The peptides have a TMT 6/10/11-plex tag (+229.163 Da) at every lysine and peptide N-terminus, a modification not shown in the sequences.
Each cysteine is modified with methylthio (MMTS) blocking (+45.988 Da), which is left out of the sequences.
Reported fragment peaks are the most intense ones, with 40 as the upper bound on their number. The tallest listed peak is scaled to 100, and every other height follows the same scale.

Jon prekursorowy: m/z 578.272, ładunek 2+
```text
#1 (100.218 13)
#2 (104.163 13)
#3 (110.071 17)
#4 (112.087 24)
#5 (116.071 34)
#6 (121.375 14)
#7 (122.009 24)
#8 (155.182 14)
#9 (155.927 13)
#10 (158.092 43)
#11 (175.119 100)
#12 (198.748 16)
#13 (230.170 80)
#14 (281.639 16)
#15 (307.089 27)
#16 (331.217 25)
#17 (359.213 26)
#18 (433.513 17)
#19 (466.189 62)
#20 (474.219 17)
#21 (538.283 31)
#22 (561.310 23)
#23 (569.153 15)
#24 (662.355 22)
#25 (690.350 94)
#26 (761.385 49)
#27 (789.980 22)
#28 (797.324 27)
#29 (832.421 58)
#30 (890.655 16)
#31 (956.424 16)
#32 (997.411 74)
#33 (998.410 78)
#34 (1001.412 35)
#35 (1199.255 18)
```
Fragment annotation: y1 (175.119), b4 (690.350), whole tag (230.170), y4 (466.189), b6 (832.421), b5 (761.385), y1-NH3 (158.092), y2-NH3 (307.089), y7 (797.324), b1 (359.213), a1 (331.217), imm(R-NH3) (112.087), b3 (561.310), a4 (662.355)
Ranked matches:
1. ETTEAACR, probability 0.99
Modified residues: only the fixed ones; Calculated mass: 1154.5263 Da; Cleavages seen: 6 of 7; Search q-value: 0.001; From protein: Glutathione S-transferase kappa 1 (GSTK1, U3KN22); Protein positions: 300-307; Precursor neutral mass: 1154.529 Da

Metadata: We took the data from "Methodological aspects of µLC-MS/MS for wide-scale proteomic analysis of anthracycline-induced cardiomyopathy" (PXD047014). Source species: Oryctolagus cuniculus. Digested with trypsin. Measured on Q Exactive (HCD).